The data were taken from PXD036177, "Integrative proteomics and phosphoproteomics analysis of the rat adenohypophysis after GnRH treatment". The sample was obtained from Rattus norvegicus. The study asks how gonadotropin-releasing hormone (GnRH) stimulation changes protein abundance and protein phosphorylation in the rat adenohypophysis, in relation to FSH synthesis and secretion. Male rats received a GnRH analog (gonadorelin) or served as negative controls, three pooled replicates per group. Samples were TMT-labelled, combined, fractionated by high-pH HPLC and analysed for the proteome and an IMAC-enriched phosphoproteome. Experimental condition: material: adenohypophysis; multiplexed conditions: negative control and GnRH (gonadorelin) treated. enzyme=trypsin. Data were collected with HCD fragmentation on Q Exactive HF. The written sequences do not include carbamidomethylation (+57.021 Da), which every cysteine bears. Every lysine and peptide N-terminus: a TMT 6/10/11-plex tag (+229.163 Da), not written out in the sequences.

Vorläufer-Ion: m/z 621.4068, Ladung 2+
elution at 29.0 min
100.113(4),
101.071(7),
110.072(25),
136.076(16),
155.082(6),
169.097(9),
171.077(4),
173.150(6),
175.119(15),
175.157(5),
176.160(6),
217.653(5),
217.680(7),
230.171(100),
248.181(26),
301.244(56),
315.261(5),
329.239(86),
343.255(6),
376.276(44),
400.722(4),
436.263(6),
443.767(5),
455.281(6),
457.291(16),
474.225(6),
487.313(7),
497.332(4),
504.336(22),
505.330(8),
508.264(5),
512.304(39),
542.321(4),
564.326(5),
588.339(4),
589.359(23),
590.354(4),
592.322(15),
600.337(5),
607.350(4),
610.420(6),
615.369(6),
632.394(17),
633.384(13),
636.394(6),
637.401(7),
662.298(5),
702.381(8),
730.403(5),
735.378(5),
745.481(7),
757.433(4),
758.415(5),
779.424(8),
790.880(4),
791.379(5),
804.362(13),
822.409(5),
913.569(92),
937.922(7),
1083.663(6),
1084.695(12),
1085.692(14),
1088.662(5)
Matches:
1. VPAIQQK: 0.50
2. VPALQQK: 0.50
Assignments, assuming the first:
230.171: tag ion
913.569: y6
329.239: b1
301.244: a1
376.276: y1
504.336: y2
632.394: y3
457.291: y6++
169.097: internal PA
101.071: Imm-Q
487.313: y2-NH3
745.481: y4
615.369: y3-NH3
610.420: b4
497.332: b3